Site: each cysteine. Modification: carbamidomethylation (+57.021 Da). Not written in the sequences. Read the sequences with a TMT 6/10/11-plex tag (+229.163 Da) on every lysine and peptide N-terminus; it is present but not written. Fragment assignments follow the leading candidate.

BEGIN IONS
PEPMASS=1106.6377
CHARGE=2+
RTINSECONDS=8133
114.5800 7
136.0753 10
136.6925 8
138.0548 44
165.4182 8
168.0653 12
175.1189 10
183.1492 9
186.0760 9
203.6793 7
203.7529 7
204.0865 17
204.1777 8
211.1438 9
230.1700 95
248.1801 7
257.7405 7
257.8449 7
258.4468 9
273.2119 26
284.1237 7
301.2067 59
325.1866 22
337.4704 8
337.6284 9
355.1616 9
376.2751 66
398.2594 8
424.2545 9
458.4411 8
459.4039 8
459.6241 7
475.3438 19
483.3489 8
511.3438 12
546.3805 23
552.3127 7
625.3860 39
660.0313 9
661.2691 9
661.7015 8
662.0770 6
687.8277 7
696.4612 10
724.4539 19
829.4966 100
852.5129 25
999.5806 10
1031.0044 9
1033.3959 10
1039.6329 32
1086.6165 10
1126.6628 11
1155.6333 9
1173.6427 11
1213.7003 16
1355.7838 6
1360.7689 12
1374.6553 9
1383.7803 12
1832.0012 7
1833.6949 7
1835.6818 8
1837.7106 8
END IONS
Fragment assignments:
183.1492 int PL-CO
211.1438 int PL
230.1700 tag ion
273.2119 a1
284.1237 int PGE
301.2067 b1
325.1866 int PLN
355.1616 int PGEA
376.2751 y1
398.2594 b2
424.2545 int PLNV
475.3438 y2
483.3489 a3
511.3438 b3
546.3805 y3
552.3127 int PLNVQ
625.3860 b4
696.4612 a5
724.4539 b5
829.4966 y6
852.5129 b6
999.5806 b7
1039.6329 y8
1086.6165 b8
1126.6628 y9
1155.6333 b9-H2O
1173.6427 b9
1213.7003 y10
1355.7838 a11
1360.7689 y11
1383.7803 b11
Suggested sequence: APLNVQFSSPLPGEAVK (confidence 0.99)
Modified residues: only the fixed ones; Elemental formula: C96[13C]8H168N22[15N]2O28; Error: -2.7 ppm; Explained intensity: 69%; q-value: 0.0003; Source protein: Filamin-B (Flnb, Q80X90)

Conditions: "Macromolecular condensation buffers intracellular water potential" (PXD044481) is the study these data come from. The biological source of the sample is Mus musculus. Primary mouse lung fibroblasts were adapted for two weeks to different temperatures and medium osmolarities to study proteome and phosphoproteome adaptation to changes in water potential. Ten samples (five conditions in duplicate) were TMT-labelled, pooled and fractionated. Sample conditions: material: primary lung fibroblasts; tmt channels: control, hypoosmotic, hyperosmotic, low temperature, high temperature (duplicates) mixed in one run. Enzyme: trypsin. Measured on Q Exactive (HCD).